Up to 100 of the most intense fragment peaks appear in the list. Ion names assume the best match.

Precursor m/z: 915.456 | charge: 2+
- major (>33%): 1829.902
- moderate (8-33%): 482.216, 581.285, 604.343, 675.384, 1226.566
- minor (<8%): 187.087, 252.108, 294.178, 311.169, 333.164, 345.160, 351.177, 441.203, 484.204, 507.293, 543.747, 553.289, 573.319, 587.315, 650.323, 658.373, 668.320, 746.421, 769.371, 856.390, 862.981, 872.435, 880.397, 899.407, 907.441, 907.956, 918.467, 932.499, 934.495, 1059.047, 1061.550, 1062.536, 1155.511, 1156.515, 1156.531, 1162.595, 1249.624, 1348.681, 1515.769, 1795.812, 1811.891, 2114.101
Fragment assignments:
294.178  y2 +FK
507.293  y4 +NV
604.343  y5 +P
675.384  y6 +A
746.421  y7 +A
932.499  y8 +W
1061.550  y9 +E
1162.595  y10 +T
1249.624  y11 +S
1348.681  y12 +V
252.108  b2 +HN
351.177  b3 +V
482.216  b4 +M
581.285  b5 +V
668.320  b6 +S
769.371  b7 +T
1155.511  b10 +EWA
1226.566  b11 +A
587.315  y5-17
333.164  b3-18
880.397  b8-18
441.203  b8-17^2
553.289  a5
1829.902  parent
311.169  internal PNV
345.160  internal NVM
1156.515  b10 iso1
Proposed peptides: {"HNVMVSTEWAAPNVFK": "99%"}
Modified residues: none
Molecular formula: C83H124N22O23S
Calculated monoisotopic mass: 1828.8930 Da
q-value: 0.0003
Measured neutral mass: 1828.897 Da

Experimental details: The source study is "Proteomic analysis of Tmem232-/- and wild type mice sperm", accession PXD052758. organism=Mus musculus. Experimental condition: material: sperm from caudal epididymis; time: 8 weeks old; multiplexed genotypes: Tmem232 knockout and wild type. The proteins had been digested by trypsin. The mass spectrometer was timsTOF Pro. The software merged each recognised isotope cluster into one peak at charge 1.